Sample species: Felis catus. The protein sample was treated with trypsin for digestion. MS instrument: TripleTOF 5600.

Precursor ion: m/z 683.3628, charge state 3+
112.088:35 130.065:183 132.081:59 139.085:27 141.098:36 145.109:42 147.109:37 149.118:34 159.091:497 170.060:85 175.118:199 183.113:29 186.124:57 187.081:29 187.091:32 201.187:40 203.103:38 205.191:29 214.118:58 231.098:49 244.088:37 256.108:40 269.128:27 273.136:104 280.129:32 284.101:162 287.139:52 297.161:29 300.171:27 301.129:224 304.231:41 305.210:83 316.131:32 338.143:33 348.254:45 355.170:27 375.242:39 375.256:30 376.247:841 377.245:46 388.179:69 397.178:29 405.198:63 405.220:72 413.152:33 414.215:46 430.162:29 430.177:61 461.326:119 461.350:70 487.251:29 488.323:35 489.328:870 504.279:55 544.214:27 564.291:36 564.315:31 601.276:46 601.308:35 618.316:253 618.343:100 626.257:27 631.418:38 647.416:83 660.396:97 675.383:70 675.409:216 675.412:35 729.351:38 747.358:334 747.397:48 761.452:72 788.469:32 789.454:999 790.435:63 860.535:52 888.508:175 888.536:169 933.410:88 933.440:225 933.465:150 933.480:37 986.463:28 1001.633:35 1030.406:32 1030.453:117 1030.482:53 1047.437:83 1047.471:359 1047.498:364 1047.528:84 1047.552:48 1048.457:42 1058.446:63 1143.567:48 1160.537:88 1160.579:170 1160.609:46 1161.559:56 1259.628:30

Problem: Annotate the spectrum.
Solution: 112.088: immonium R-NH3; 159.091: immonium W; 175.118: y1; 186.124: internal-NV-CO; 203.103: internal-TE-CO; 214.118: internal-NV; 231.098: internal-TE; 273.136: internal-WN-CO; 287.139: y2-NH3; 300.171: internal-IW; 301.129: internal-WN; 305.210: whole tag; 316.131: internal-WE; 348.254: a1; 376.247: b1; 388.179: y3-NH3; 414.215: internal-IWN; 487.251: y4-NH3; 489.328: b2; 504.279: y4; 544.214: internal-NWEN; 618.316: y5; 647.416: a3; 675.412: b3; 729.351: y6-H2O; 747.358: y6; 789.454: b4; 888.536: b5; 933.440: y7; 1030.453: y8-NH3; 1047.498: y8; 1160.579: y9; 1259.628: y10

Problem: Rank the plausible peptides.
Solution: (itraq8)-AIWNVINWENVTER (confidence 0.99)

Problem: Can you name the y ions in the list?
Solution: y1, y4, y5, y6, y7, y8, y9 and y10.

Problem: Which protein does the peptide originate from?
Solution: Superoxide dismutase (SOD2, A0ABI7Z3P6), residues 203 to 216.